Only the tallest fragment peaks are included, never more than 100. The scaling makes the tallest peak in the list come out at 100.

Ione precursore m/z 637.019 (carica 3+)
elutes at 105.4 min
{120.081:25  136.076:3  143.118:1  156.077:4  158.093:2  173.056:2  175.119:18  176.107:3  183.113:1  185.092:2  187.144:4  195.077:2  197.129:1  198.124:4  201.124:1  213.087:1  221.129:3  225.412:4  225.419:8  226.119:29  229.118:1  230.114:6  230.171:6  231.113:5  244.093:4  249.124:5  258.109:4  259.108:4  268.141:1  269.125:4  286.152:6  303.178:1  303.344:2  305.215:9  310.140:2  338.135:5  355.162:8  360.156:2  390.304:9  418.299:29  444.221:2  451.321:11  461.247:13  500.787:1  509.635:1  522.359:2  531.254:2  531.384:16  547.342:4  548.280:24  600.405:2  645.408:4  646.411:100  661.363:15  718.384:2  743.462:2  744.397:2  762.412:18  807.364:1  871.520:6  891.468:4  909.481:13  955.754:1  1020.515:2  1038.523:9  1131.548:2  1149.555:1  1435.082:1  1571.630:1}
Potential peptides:
* [TMTpro]-LLDPQEFTLSGTQR (very high, 99%)
Mods: a TMTpro tag on the N-terminus
Matched intensity: 81%
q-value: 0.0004
Order not shown by the fragments: G11-T12
Peak assignments: 120.081 = immonium F, 158.093 = y1-NH3, 175.119 = y1, 183.113 = internal-LS-H2O, 185.092 = internal-DP-CO, 198.124 = internal-PQ-CO, 201.124 = internal-LS, 213.087 = internal-DP, 221.129 = internal-FT-CO, 226.119 = internal-PQ, 229.118 = internal-LD, 230.114 = internal-TQ, 231.113 = internal-FT-H2O, 249.124 = internal-FT, 258.109 = internal-QE, 286.152 = y2-NH3, 303.178 = y2, 305.215 = cleaved tag, 355.162 = internal-PQE, 390.304 = a1, 418.299 = b1, 444.221 = y4-NH3, 461.247 = y4, 531.254 = y5-NH3, 531.384 = b2, 548.280 = y5, 646.411 = b3, 661.363 = y6, 743.462 = b4, 744.397 = y7-H2O, 762.412 = y7, 871.520 = b5, 891.468 = y8-H2O, 909.481 = y8, 1020.515 = y9-H2O, 1038.523 = y9, 1149.555 = y10-NH3

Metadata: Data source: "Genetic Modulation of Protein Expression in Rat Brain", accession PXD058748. Derived from Rattus norvegicus. Experimental condition: material: whole brain. The digest was prepared with trypsin. Fragment spectra were generated by HCD and measured on Orbitrap Fusion.